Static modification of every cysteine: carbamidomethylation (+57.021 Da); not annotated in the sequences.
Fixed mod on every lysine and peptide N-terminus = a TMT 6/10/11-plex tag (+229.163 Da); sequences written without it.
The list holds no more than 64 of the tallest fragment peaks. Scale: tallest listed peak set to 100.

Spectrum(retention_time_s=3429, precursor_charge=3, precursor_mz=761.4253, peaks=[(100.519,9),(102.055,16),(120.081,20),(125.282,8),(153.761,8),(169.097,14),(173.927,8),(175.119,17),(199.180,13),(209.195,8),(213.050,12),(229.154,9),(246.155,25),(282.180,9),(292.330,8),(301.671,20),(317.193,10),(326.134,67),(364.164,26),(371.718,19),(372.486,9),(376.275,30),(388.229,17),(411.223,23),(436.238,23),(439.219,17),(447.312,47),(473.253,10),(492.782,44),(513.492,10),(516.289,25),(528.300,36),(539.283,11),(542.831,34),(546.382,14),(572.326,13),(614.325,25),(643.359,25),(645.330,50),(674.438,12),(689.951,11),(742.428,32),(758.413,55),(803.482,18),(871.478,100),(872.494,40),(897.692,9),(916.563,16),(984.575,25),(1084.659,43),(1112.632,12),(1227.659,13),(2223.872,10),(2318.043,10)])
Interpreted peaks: y1 +R = 175.119 | y2 +A = 246.155 | y3 +A = 317.193 | y4 +A = 388.229 | y5 +Q = 516.289 | y6 +E = 645.330 | y7 +I = 758.413 | y11 = 1112.632 | b2 +QD = 473.253 | b3 +V = 572.326 | b4 +A = 643.359 | b5 +V = 742.428 | b6 +E = 871.478 | immonium E = 102.055
Candidate: QDVAVELADGALLIEQAAAR, near certain
Chemical formula: C96[13C]4H169N26[15N]O33 | Mass error: +2.6 ppm | Backbone bonds with an ion: 13 of 19 | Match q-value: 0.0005 | Organism: Oceanidesulfovibrio marinus | Order not fixed by the main ion series: Q1-D2, L7-D9, G10-L13

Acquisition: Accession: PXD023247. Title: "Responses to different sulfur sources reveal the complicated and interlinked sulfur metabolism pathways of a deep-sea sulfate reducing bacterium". The specimen is from Oceanidesulfovibrio marinus. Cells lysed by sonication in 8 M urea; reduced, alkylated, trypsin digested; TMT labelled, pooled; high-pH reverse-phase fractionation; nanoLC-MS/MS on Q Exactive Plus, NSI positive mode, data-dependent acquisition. Recorded for this sample: run type: fraction series; strain: CS1; material: cells. Proteolysis: trypsin. Fragmentation by HCD; spectra measured on Q Exactive Plus.